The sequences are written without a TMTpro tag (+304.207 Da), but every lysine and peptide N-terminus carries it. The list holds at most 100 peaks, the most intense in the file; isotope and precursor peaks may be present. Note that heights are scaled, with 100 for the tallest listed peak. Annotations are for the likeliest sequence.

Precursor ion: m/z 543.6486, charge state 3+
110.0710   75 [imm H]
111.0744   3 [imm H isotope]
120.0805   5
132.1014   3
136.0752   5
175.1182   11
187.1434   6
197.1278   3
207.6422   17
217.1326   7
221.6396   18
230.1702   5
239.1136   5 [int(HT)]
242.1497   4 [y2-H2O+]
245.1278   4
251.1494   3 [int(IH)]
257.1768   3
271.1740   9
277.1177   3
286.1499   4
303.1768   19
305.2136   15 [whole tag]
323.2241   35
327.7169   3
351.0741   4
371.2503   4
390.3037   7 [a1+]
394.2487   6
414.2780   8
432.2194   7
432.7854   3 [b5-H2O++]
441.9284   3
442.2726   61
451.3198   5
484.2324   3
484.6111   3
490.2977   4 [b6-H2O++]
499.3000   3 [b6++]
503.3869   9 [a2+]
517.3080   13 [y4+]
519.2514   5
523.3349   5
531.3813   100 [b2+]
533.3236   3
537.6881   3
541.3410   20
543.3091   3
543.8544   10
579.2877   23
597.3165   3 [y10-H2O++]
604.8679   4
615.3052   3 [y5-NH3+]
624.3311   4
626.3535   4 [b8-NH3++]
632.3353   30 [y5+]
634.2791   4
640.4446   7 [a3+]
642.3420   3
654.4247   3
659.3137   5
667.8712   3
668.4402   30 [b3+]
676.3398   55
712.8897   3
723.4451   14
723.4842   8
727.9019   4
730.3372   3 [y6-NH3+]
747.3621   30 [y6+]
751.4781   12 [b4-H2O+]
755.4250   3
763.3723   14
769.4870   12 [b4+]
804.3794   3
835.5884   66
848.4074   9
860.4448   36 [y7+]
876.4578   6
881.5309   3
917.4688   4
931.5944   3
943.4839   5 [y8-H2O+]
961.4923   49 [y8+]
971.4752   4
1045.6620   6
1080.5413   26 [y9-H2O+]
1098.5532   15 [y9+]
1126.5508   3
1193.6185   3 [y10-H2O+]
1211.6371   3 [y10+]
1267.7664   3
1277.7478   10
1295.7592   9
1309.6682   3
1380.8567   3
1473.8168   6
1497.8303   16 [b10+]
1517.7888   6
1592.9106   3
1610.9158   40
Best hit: LIHTLDDRTQL
P(correct): 0.99
Lower-ranked matches: none close
Mods: only the fixed ones
Calculated monoisotopic mass: 1627.9218 Da
Intensity explained: 45%
Bond coverage: 8 of 10
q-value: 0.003
From protein: Serrate RNA effector molecule homolog (Srrt, Q99MR6)
Organism: Mus musculus
Neutral mass: 1627.924 Da
Peptide ends: one end was not made by the enzyme
Order not fixed by the main ion series: R8-Q10

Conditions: This one is from Mus musculus. Recorded for this sample: strain: C57BL/6J; genotype: wild type; mixed in run: ages 6, 15, 24 and 30 months. The sample was digested using trypsin. Source instrument: Orbitrap Fusion Lumos.